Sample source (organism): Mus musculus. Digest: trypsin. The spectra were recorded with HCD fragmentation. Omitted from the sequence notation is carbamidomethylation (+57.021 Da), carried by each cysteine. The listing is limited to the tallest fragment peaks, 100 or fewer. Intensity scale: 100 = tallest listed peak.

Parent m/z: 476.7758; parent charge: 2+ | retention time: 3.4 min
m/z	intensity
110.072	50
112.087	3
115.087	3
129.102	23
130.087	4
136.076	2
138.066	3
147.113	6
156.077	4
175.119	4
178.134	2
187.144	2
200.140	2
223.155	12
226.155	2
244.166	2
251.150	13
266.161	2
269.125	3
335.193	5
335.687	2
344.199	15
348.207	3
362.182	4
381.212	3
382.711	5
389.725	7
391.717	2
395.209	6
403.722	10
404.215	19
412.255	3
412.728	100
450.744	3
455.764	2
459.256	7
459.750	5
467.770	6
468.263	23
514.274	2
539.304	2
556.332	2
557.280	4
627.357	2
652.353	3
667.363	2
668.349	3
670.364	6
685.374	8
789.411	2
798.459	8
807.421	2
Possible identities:
#1 KHLERNR | likely, 80%
Fragment assignments:
m/z 110.07: H immonium
m/z 112.09: R-NH3 immonium
m/z 175.12: y1
m/z 223.16: internal HL-CO
m/z 251.15: internal HL
m/z 266.16: b2
m/z 335.19: y5-H2O++
m/z 335.69: y5-NH3++
m/z 344.20: y5++
m/z 403.72: y6-H2O++
m/z 404.22: y6-NH3++
m/z 412.73: y6++
m/z 467.77: p-H2O++
m/z 468.26: p-NH3++
m/z 557.28: y4-NH3
m/z 670.36: y5-NH3
m/z 807.42: y6-NH3